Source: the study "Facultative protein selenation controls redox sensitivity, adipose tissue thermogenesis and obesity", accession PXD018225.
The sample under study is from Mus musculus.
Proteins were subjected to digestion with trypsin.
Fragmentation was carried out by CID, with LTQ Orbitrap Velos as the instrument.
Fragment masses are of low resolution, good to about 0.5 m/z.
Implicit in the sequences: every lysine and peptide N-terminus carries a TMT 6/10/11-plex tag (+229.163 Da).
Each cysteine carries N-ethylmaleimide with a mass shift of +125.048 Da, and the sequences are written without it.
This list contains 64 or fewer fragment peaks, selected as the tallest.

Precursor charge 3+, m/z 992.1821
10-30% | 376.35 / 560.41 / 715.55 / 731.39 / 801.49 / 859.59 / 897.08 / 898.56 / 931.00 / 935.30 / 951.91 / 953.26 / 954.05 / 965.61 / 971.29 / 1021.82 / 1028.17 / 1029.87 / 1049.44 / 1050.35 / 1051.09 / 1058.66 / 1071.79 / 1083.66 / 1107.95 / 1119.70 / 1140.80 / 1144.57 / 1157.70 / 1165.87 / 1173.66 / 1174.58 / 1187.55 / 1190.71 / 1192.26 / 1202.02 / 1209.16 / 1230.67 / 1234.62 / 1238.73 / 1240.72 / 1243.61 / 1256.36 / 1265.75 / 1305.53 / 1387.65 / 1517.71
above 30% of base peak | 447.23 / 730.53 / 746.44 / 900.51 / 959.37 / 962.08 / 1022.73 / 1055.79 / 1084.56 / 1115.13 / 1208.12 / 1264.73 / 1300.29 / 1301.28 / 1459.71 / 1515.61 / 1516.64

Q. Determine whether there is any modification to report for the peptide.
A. Negative.

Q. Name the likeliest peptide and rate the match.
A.
1) TEAEEGLCLSQPSMDGILDAIAK: very strong, 99%

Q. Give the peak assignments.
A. 447.23 y2, 560.41 y3, 730.53 y12^2+, 746.44 y5, 859.59 y6, 959.37 b7, 1049.44 b17-H2O^2+, 1058.66 b17^2+, 1115.13 b18^2+, 1144.57 y9, 1187.55 b8, 1208.12 b20^2+, 1264.73 b21^2+, 1300.29 b22^2+, 1387.65 b10, 1459.71 y12, 1515.61 b11, 1516.64 b11 M+1